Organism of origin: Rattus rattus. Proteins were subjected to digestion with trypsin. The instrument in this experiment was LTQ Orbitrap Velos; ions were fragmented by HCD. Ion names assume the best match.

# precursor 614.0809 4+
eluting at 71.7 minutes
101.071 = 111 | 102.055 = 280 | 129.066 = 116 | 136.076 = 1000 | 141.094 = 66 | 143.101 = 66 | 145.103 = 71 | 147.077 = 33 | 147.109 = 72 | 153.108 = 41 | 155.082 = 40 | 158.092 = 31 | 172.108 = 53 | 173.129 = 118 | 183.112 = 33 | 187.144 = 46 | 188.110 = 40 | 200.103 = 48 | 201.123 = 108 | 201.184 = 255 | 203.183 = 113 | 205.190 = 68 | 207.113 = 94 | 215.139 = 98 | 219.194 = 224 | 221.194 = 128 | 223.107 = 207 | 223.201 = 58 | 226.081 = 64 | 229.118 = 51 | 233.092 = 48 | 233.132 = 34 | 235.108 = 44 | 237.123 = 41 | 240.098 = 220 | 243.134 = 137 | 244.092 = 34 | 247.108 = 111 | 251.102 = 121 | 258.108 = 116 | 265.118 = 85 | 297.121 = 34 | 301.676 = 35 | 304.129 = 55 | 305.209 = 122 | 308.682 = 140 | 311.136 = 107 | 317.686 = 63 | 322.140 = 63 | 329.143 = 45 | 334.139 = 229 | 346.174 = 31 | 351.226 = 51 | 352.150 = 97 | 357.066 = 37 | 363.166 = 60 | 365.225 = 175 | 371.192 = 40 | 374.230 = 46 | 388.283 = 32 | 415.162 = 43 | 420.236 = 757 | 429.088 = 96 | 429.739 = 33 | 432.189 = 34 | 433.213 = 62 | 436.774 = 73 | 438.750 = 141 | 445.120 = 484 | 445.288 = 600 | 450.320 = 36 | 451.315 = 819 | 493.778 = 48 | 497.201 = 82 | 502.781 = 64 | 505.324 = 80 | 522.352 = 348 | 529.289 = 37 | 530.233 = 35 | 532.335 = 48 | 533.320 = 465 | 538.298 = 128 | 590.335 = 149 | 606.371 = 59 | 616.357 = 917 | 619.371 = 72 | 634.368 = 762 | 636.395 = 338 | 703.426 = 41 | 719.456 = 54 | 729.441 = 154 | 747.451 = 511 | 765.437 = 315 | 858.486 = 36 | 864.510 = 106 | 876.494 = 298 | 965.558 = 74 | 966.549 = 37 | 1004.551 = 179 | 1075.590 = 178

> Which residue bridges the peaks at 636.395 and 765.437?
Measured gap 129.042 versus residue mass 129.043: a match to glutamate (E).

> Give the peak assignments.
101.07: Q immonium, 102.06: E immonium, 136.08: Y immonium, 172.11: internal QA-CO, 173.13: internal TV-CO, 183.11: internal TV-H2O, 187.14: internal LT-CO, 200.10: internal QA, 201.12: internal TV, 207.11: internal AY-CO, 215.14: internal LT, 223.11: internal YS-CO, 226.08: internal EN-H2O, 229.12: internal VE, 233.09: internal YS-H2O, 235.11: internal AY, 237.12: internal YT-CO, 240.10: internal EQ-H2O, 243.13: internal LE, 244.09: internal EN, 247.11: internal YT-H2O, 251.10: internal YS, 258.11: internal EQ, 265.12: internal YT, 304.13: internal AYS-H2O, 305.21: cleaved tag, 311.14: internal EQA-H2O, 322.14: internal AYS, 329.14: internal EQA, 334.14: internal SYT-H2O, 352.15: internal SYT, 363.17: internal QAY, 371.19: internal LEQ, 420.24: b1, 451.32: y1, 505.32: a2, 522.35: y2, 533.32: b2, 606.37: a3, 616.36: b3-H2O, 619.37: y3-NH3, 634.37: b3, 636.40: y3, 719.46: a4, 729.44: b4-H2O, 747.45: b4, 765.44: y4, 858.49: b5-H2O, 864.51: y5, 876.49: b5, 965.56: y6, 966.55: y6 M+1, 1004.55: b6, 1075.59: b7

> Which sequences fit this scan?
(itraq8)-DLTLEQAYSYTVENAK(itraq8)
Certainty: confident, 99%
Could also be: none in contention

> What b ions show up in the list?
b1, b2, b3, b4, b5, b6 and b7.